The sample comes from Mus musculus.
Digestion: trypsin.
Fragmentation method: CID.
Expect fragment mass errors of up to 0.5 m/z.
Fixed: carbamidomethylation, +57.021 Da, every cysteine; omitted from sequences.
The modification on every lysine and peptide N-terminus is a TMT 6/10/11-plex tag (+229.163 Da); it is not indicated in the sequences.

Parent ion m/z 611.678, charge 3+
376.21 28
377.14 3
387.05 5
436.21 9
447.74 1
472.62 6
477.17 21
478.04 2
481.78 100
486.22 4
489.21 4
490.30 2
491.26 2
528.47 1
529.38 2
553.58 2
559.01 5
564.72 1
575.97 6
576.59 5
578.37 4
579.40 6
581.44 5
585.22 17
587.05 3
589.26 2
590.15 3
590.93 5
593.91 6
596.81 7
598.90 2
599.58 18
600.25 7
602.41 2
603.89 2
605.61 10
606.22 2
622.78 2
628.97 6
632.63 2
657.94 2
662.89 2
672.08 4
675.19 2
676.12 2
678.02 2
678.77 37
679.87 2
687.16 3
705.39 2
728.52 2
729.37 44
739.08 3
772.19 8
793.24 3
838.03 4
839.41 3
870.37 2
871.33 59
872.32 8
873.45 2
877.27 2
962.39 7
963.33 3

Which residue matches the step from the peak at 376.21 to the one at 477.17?
The spacing comes out at 100.96. That corresponds to threonine (T), residue mass 101.05.

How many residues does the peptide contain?
12 residues long.

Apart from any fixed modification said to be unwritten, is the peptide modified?
No, none to report.

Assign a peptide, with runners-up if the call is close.
VTLNDVPCEVTK (secure)

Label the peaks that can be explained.
376.21 = y1 | 377.14 = y1 iso1 | 436.21 = b6++ | 477.17 = y2 | 478.04 = y2 iso1 | 481.78 = y6++ | 605.61 = p-H2O+++ | 678.77 = b10++ | 705.39 = y4 | 729.37 = b11++ | 772.19 = b5 | 871.33 = b6 | 872.32 = b6 iso1 | 962.39 = y6 | 963.33 = y6 iso1

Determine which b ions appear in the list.
b5, b6, b10 and b11.

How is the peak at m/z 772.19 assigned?
What appears at m/z 772.19 is b5, namely the first 5 residues (VTLND), charge 1+.

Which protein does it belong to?
Plexin-B2 (Plxnb2, B2RXS4), residues 933 to 944 (shared; other genes: 1).

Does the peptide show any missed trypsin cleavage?
Missed cleavages: none.